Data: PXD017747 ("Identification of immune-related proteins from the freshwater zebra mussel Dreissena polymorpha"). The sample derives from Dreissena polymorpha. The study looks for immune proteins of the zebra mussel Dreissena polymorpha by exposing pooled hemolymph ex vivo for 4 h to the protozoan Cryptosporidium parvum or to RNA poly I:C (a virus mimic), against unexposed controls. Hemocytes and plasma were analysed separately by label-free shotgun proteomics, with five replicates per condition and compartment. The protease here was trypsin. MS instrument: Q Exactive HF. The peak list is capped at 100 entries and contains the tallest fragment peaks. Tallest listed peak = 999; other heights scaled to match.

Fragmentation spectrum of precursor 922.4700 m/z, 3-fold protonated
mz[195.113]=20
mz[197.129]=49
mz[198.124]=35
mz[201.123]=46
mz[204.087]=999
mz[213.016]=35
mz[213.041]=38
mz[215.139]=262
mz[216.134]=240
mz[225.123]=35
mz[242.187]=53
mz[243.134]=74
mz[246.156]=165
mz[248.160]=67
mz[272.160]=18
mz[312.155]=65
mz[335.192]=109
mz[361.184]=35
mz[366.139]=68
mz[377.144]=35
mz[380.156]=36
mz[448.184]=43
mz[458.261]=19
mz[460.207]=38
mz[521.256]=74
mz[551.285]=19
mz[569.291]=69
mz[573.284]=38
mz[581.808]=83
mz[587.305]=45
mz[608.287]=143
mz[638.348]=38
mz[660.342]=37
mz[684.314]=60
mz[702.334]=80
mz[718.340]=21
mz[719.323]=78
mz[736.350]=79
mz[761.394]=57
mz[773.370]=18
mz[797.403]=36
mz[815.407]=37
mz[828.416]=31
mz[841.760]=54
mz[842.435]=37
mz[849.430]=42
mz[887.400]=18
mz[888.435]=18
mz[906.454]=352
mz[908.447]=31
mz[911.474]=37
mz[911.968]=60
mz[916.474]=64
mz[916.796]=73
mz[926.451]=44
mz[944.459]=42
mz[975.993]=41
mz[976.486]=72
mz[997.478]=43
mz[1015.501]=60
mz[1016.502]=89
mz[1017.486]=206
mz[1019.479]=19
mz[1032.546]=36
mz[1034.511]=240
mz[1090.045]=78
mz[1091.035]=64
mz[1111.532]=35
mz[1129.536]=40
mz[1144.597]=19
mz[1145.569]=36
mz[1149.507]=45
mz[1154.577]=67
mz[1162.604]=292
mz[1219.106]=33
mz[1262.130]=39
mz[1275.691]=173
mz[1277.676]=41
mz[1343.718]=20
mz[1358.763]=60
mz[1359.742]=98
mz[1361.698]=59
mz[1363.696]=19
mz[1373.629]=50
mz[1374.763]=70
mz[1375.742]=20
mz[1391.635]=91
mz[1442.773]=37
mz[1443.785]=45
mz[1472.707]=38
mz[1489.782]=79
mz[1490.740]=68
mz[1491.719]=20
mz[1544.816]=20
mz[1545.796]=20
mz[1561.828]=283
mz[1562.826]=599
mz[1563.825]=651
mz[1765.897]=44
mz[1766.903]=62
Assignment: EISKEDLEANFDVIKQGIQSGESTK
Chance of being right: 0.99
Modifications: none | Calculated monoisotopic mass: 2764.3767 Da | Cleavages seen: 20 of 24 | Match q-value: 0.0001 | Protein: Uncharacterized protein (DPMN_026951, A0A9D4LUD5) | Residues: 126-150 | Organism: Dreissena polymorpha | Order taken from the database: E1-I2, S3-K4, G21-E22, T24-K25
Assigned peaks:
906.454 → y9
1162.604 → y11
215.139 → a2
216.134 → internal-SK
1034.511 → y10
1017.486 → y10-17
1275.691 → y12
608.287 → y6
335.192 → y3
1391.635 → b12
1016.502 → y10-18
581.808 → y11^2+
702.334 → b6
736.350 → y7
1489.782 → y14
719.323 → y7-17
1090.045 → y20^2+
243.134 → b2
521.256 → y5
916.796 → p-17^3+
1374.763 → y13
569.291 → b5-18
248.160 → y2
1154.577 → y21^2+
312.155 → b3-18
916.474 → p-18^3+
684.314 → b6-18
911.968 → y17^2+ 13C
1015.501 → b9
841.760 → y23^3+
242.187 → internal-IK
1373.629 → b12-18
201.123 → internal-IS
587.305 → b5
926.451 → b8-18
997.478 → b9-18
448.184 → internal-ANFD
849.430 → y8
944.459 → b8
975.993 → y18^2+
1129.536 → b10
1262.130 → y23^2+
573.284 → y11-17^2+
1472.707 → b13-18
460.207 → internal-SKED
638.348 → y12^2+
911.474 → y17^2+
815.407 → b7
1145.569 → y11-17
797.403 → b7-18
1032.546 → y19^2+
198.124 → internal-SK-18
225.123 → b2-18
1111.532 → b10-18
377.144 → internal-NFD
718.340 → y7-18
458.261 → b4
1144.597 → y11-18
888.435 → y9-18